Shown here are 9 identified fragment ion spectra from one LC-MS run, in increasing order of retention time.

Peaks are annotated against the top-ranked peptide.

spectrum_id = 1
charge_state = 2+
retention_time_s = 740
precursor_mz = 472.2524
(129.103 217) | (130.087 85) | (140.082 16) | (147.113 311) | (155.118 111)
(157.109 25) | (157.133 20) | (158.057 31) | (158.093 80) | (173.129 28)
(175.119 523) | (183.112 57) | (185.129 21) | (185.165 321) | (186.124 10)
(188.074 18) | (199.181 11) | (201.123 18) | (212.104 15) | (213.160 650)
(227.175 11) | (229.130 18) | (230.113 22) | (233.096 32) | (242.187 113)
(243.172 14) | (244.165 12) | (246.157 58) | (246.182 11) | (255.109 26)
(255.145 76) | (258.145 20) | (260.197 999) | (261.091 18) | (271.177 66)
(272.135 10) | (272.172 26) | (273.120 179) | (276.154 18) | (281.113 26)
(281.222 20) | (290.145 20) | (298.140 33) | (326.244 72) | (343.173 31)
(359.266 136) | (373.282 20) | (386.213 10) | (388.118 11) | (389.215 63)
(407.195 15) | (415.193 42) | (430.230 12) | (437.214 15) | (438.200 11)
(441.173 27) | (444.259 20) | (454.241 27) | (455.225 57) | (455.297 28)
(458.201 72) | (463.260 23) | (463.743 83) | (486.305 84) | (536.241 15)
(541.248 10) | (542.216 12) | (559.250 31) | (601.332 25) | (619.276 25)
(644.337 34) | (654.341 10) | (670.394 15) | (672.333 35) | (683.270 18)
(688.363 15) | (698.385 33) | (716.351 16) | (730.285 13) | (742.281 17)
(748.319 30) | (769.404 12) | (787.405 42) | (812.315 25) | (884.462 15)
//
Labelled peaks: 175.119 is y1 +R, 272.172 is y2 +P, 486.305 is y4 +TL, 601.332 is y5 +D, 343.173 is b3 +RAD, 458.201 is b4 +D, 559.250 is b5 +T, 672.333 is b6 +L, 157.109 is y1-H2O, 158.093 is y1-NH3, 255.145 is y2-NH3, 441.173 is b4-NH3, 542.216 is b5-NH3, 644.337 is a6, 463.743 is prec-NH3^2
Potential peptides:
  RADDTLPR, 99%
Precursor neutral mass: 942.490 Da
Order not fixed by the main ion series: R1-D3
Apparently also in the isolation window: MEM[+15.9949]EMEK, 2+, precursor 472.18. Ions: 147.113 is y1, 261.091 is b2, 276.154 is y2, 407.195 is y3, 536.241 is y4, 683.270 is y5, 812.315 is y6

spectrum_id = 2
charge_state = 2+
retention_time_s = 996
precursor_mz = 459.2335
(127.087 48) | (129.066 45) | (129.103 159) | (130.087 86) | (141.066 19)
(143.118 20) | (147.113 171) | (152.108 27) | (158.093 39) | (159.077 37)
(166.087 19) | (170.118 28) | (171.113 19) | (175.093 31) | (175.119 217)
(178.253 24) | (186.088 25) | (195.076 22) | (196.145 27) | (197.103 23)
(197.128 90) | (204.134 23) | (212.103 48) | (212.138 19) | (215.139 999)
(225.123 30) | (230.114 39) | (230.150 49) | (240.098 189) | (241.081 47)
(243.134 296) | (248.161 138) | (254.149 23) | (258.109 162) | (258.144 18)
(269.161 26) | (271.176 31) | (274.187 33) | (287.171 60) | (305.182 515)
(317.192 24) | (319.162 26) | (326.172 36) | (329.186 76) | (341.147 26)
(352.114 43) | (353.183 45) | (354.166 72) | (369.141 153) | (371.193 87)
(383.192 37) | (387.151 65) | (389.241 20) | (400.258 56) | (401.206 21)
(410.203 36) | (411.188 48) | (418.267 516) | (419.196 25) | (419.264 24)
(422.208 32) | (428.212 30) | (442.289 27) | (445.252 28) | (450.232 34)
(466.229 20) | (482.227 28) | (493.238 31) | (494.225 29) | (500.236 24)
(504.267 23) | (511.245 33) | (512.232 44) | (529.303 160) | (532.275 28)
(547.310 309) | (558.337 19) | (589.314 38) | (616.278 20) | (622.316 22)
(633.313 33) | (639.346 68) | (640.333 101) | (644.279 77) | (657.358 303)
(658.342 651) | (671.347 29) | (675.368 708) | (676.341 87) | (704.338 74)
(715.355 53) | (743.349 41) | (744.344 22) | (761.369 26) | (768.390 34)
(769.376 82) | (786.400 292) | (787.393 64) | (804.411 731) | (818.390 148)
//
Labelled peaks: 147.113 is y1 +K, 389.241 is y3 +LE, 504.267 is y4 +D, 633.313 is y5 +E, 761.369 is y6 +Q, 818.390 is y7 +G, 130.087 is y1-NH3, 258.144 is y2-H2O, 616.278 is y5-NH3, 744.344 is y6-NH3, 129.103 is a2, 450.232 is prec-H2O^2
Potential peptides:
  VGQEDLEK, 90%
Precursor neutral mass: 916.452 Da
Order not fixed by the main ion series: L6-E7
Apparently also in the isolation window: LEQELGTK, 2+, precursor 459.25. Ions: 243.134 is b2, 248.161 is y2, 305.182 is y3, 371.193 is b3, 418.267 is y4, 500.236 is b4, 547.310 is y5, 675.368 is y6, 804.411 is y7

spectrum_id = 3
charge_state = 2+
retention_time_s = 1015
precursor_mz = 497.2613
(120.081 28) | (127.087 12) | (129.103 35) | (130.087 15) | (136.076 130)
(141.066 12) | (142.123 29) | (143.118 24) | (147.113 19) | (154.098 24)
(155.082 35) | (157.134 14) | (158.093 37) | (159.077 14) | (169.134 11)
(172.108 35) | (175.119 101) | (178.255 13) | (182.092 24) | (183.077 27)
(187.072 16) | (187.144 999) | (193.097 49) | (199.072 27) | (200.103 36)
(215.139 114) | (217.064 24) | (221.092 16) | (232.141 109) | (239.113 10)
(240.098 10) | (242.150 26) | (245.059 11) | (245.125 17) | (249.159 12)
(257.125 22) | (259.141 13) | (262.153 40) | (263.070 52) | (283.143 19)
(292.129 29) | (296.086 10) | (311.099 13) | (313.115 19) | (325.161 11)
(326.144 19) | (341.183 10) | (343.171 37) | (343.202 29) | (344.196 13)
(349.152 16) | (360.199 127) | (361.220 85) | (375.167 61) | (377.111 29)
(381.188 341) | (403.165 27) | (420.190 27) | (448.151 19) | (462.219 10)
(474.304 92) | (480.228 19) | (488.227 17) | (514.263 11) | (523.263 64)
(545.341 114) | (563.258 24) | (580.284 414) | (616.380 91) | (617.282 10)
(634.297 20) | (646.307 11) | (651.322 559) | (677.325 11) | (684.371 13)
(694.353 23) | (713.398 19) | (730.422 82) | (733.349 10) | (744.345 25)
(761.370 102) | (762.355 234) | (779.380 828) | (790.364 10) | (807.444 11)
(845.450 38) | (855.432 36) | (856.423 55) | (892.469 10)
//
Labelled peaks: 175.119 is y1 +R, 232.141 is y2 +G, 360.199 is y3 +Q, 523.263 is y4 +Y, 580.284 is y5 +G, 651.322 is y6 +A, 779.380 is y7 +Q, 892.469 is y8 +I, 215.139 is b2 +TI, 343.202 is b3 +Q, 158.093 is y1-NH3, 343.171 is y3-NH3, 563.258 is y5-NH3, 634.297 is y6-NH3, 762.355 is y7-NH3, 187.144 is a2, 172.108 is int QA-CO, 193.097 is int GY-CO, 200.103 is int QA, 221.092 is int GY, 242.150 is int IQ, 257.125 is int QAG, 292.129 is int YQ, 349.152 is int GYQ, 420.190 is int QAGY, 136.076 is Y immonium
Potential peptides:
  TIQAGYQGR, 99%
Precursor neutral mass: 992.508 Da
Order not fixed by the main ion series: none
Apparently also in the isolation window: M[+15.9949]DNAAIVSR, 2+, precursor 496.75. Ions: 262.153 is y2, 263.070 is b2, 361.220 is y3, 377.111 is b3, 448.151 is b4, 474.304 is y4, 545.341 is y5, 616.380 is y6, 730.422 is y7, 845.450 is y8

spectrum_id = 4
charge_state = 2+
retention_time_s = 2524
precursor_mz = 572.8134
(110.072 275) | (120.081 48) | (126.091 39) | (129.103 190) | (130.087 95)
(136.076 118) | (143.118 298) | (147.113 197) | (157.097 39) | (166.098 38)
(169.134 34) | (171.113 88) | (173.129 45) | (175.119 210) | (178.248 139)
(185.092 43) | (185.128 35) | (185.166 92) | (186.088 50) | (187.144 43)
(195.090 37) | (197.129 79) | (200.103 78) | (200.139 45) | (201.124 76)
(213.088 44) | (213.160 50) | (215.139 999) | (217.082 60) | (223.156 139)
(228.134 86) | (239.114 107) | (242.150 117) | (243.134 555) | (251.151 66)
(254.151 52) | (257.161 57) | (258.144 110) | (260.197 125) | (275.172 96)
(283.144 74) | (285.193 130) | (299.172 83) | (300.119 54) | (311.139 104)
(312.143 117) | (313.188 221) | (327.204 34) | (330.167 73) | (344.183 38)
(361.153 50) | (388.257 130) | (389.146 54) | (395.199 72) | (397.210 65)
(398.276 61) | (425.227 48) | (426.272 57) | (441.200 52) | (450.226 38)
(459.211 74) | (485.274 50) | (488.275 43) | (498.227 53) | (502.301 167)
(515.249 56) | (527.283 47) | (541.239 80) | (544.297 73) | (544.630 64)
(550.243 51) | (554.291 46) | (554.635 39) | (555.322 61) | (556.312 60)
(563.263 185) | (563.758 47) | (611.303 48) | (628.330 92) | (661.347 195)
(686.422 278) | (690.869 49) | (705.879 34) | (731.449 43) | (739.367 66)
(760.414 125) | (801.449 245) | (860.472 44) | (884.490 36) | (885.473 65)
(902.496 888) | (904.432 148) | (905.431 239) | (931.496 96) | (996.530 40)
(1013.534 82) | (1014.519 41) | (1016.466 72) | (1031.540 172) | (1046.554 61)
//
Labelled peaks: 147.113 is y1 +K, 275.172 is y2 +Q, 388.257 is y3 +L, 502.301 is y4 +N, 686.422 is y6 +IA, 801.449 is y7 +D, 902.496 is y8 +T, 1031.540 is y9 +E, 243.134 is b2 +LE, 344.183 is b3 +T, 459.211 is b4 +D, 129.103 is y1-H2O, 130.087 is y1-NH3, 257.161 is y2-H2O, 258.144 is y2-NH3, 485.274 is y4-NH3, 556.312 is y5-NH3, 884.490 is y8-H2O, 885.473 is y8-NH3, 1013.534 is y9-H2O, 1014.519 is y9-NH3, 441.200 is b4-H2O, 739.367 is b7-H2O, 215.139 is a2, 185.128 is int IA, 186.088 is int AN, 200.139 is int NL-CO, 217.082 is int TD, 228.134 is int NL, 242.150 is int LQ, 299.172 is int IAN, 330.167 is int TDI
Potential peptides:
  LETDIANLQK, 99%
Precursor neutral mass: 1143.612 Da
Order not fixed by the main ion series: I5-A6

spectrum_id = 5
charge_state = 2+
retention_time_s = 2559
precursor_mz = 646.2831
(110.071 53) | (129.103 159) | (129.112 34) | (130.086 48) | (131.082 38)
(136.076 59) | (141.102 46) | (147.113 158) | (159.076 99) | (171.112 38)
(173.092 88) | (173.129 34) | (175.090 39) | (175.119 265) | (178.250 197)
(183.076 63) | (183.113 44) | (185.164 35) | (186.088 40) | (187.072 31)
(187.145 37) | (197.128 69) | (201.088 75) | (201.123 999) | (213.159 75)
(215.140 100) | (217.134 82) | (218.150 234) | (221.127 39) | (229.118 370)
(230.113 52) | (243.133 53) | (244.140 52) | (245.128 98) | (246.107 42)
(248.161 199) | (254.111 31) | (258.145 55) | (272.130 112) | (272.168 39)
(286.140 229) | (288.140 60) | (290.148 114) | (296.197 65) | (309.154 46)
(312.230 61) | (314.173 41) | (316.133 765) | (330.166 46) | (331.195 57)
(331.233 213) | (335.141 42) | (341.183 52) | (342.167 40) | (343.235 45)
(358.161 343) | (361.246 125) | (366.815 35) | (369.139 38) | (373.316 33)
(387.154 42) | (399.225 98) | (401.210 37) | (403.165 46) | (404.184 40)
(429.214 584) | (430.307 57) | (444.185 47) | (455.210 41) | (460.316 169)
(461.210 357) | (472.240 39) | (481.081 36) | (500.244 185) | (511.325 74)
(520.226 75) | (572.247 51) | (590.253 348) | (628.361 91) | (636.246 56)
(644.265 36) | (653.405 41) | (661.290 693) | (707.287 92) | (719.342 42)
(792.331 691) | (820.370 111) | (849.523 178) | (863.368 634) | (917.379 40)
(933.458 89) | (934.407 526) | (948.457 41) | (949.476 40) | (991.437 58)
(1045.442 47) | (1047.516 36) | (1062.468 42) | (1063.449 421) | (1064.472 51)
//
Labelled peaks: 175.119 is y1 +R, 290.148 is y2 +D, 461.210 is y4 +GN, 590.253 is y5 +E, 661.290 is y6 +A, 792.331 is y7 +M, 863.368 is y8 +A, 934.407 is y9 +A, 1063.449 is y10 +E, 229.118 is b2 +DI, 358.161 is b3 +E, 444.185 is y4-NH3, 572.247 is y5-H2O, 644.265 is y6-NH3, 917.379 is y9-NH3, 1045.442 is y10-H2O, 201.123 is a2, 330.166 is a3, 159.076 is int EG-CO, 173.092 is int EA-CO, 183.076 is int EA-H2O, 187.072 is int EG, 201.088 is int EA, 215.140 is int IE-CO, 243.133 is int IE, 314.173 is int IEA, 403.165 is int EAAM
Potential peptides:
  DIEAAMAEGNDR, 99%
Source protein: Acetate kinase (ackA, Q2RJY3)
Organism: Moorella thermoacetica
Precursor neutral mass: 1290.552 Da
Order not fixed by the main ion series: D1-I2, G9-N10

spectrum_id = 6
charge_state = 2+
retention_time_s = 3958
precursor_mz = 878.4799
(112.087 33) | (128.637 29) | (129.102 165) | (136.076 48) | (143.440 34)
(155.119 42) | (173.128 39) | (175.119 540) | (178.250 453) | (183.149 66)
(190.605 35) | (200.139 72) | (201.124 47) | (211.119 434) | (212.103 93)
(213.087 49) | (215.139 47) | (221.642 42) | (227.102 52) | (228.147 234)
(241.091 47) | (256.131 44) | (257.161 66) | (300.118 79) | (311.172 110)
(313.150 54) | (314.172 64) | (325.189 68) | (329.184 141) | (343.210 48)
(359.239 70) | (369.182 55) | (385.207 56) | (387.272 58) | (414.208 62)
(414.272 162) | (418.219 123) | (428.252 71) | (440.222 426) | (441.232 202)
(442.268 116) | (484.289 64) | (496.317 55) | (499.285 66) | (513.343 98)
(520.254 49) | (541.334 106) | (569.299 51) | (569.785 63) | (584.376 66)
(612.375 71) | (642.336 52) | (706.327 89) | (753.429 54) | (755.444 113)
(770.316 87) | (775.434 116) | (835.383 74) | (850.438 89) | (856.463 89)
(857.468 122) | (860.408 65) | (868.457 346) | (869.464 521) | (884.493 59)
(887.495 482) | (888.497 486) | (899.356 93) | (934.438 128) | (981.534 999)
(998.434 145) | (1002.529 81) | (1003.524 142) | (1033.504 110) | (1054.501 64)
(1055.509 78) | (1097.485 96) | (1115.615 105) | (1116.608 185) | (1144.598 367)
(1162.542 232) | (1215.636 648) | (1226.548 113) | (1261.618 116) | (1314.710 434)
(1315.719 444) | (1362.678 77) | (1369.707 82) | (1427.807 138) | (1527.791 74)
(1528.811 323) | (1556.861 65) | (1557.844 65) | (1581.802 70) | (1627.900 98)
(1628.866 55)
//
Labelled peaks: 175.119 is y1 +R, 359.239 is y3 +AL, 755.444 is y7, 884.493 is y8 +E, 981.534 is y9 +P, 1144.598 is y10 +Y, 1215.636 is y11 +A, 1314.710 is y12 +V, 1427.807 is y13 +I, 1556.861 is y14 +E, 1627.900 is y15 +A, 200.139 is b2 +KA, 329.184 is b3 +E, 442.268 is b4 +I, 541.334 is b5 +V, 612.375 is b6 +A, 775.434 is b7 +Y, 311.172 is b3-H2O, 414.272 is a4, 513.343 is a5, 584.376 is a6, 869.464 is prec-H2O^2, 314.172 is int AEI, 112.087 is R-NH3 immonium, 136.076 is Y immonium, 1315.719 is y12 13C
Potential peptides:
  KAEIVAYPELGPEALR, 90%
Precursor neutral mass: 1754.945 Da
Order not fixed by the main ion series: L10-E13, A14-L15

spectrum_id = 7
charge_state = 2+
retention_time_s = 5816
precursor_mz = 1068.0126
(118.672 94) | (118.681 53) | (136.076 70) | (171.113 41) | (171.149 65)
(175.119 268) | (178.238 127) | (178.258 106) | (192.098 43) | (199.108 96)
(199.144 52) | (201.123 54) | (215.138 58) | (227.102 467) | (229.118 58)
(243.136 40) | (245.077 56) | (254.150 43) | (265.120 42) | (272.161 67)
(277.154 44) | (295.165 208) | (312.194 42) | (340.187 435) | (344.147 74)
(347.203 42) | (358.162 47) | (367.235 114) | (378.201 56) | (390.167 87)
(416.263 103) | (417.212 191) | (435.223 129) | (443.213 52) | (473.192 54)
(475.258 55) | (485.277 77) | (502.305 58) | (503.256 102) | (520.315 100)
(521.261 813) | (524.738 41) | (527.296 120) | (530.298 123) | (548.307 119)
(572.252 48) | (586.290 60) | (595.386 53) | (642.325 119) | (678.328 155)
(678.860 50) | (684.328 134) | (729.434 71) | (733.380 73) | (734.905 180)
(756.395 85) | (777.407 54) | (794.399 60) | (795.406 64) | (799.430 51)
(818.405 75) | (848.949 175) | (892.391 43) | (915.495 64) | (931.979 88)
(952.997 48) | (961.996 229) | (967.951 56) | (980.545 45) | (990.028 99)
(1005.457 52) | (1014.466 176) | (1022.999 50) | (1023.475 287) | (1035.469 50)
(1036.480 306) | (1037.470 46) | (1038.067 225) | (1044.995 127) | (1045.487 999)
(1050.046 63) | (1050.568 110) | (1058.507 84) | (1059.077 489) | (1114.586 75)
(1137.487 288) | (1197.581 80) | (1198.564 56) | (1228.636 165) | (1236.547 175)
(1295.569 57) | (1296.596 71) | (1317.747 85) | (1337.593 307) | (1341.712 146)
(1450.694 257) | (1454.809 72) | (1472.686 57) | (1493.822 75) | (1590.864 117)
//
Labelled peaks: 175.119 is y1 +R, 347.203 is y3 +TA, 678.328 is y6 +AME, 1137.487 is y10, 1236.547 is y11 +V, 1337.593 is y12 +T, 1450.694 is y13 +I, 229.118 is b2 +EV, 443.213 is b4 +VD, 572.252 is b5 +E, 980.545 is b9-H2O, 201.123 is a2
Potential peptides:
  EVVDEIITVTNEDAMETAR, 90%
Source protein: Cysteine synthase (Moth_1706, Q2RHT1)
Organism: Moorella thermoacetica
Precursor neutral mass: 2134.011 Da
Order not fixed by the main ion series: E1-V2, V3-D4, T10-D13, A14-E16, T17-A18

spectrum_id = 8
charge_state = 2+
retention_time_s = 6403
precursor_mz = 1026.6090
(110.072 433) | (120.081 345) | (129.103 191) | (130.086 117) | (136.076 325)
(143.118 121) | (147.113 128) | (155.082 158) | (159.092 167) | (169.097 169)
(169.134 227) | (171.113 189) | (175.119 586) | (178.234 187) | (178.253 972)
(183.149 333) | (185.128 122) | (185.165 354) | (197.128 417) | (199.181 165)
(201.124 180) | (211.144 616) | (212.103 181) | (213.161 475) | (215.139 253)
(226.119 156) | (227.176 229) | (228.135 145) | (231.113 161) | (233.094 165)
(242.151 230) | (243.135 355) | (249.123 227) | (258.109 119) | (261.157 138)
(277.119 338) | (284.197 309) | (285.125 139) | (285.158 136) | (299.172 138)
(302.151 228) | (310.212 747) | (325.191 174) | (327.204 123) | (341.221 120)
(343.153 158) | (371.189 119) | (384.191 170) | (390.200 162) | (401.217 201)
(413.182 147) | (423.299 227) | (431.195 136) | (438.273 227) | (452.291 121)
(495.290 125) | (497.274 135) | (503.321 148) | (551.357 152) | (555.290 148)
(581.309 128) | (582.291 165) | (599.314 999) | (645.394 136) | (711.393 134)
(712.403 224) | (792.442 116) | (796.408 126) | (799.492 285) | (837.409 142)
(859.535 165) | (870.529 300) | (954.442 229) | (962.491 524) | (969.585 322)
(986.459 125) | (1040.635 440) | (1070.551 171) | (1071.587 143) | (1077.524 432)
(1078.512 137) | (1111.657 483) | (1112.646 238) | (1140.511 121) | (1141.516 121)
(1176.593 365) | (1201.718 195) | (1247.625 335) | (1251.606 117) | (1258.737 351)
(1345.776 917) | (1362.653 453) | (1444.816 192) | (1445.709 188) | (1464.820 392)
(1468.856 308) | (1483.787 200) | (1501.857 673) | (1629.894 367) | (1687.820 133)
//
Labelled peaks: 175.119 is y1 +R, 799.492 is y7, 870.529 is y8 +A, 969.585 is y9 +V, 1040.635 is y10 +A, 1111.657 is y11 +A, 1258.737 is y12 +F, 1345.776 is y13 +S, 1444.816 is y14 +V, 1501.857 is y15 +G, 1629.894 is y16 +Q, 211.144 is b2 +LP, 310.212 is b3 +V, 423.299 is b4 +I, 551.357 is b5 +Q, 1464.820 is b15-NH3, 183.149 is a2, 242.151 is int AAV, 285.158 is int QGV, 299.172 is int IQG, 341.221 is int VIQ, 438.273 is int PVIQ, 495.290 is int PVIQG, 120.081 is F immonium
Potential peptides:
  LPVIQGVSFAAVAPMVIIAR, 99%
Precursor neutral mass: 2051.203 Da
Order not fixed by the main ion series: L1-P2, P14-A19

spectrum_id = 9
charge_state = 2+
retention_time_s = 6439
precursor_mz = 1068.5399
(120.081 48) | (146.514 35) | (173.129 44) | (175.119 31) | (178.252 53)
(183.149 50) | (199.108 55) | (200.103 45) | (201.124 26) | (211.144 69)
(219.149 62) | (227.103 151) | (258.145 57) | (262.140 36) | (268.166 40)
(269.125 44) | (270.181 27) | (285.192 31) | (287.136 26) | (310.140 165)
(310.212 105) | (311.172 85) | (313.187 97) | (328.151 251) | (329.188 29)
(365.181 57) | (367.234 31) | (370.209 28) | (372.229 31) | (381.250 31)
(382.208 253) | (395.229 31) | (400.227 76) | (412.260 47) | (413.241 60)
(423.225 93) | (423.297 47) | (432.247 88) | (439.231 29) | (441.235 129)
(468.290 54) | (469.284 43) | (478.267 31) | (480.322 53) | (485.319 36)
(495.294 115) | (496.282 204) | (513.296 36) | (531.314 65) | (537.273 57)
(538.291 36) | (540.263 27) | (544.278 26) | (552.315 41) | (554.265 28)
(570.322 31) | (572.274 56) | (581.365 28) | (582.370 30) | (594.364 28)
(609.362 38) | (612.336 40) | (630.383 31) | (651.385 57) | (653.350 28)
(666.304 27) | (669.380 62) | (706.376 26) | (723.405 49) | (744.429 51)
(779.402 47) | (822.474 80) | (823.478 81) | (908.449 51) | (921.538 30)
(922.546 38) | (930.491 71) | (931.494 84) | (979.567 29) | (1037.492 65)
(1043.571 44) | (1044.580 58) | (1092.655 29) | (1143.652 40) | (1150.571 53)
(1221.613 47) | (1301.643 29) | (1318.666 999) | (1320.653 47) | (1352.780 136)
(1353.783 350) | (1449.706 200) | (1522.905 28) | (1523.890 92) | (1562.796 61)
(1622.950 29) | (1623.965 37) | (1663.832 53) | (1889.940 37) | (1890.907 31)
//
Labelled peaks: 175.119 is y1 +R, 537.273 is y4 +QAY, 779.402 is y6 +IE, 908.449 is y7 +E, 1037.492 is y8 +E, 1150.571 is y9 +L, 1221.613 is y10 +A, 1318.666 is y11 +P, 1449.706 is y12 +M, 1562.796 is y13 +L, 1663.832 is y14 +T, 1889.940 is y16 +PE, 1301.643 is y11-NH3, 219.149 is a2, 310.140 is int PET-H2O, 328.151 is int PET, 441.235 is int PETL, 572.274 is int PETLM, 653.350 is int PALEEI, 120.081 is F immonium
Potential peptides:
  FVPETLMPALEEIEQAYR, 99%
Precursor neutral mass: 2135.065 Da
Order not fixed by the main ion series: F1-V2, P3-E4, I13-E14, Q15-Y17

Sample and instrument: The biological material was derived from Moorella thermoacetica ATCC 39073. Recorded for this sample: strain: ATCC 39073. The peptides result from digestion with trypsin. Spectra from Orbitrap Fusion Lumos, fragmentation method HCD.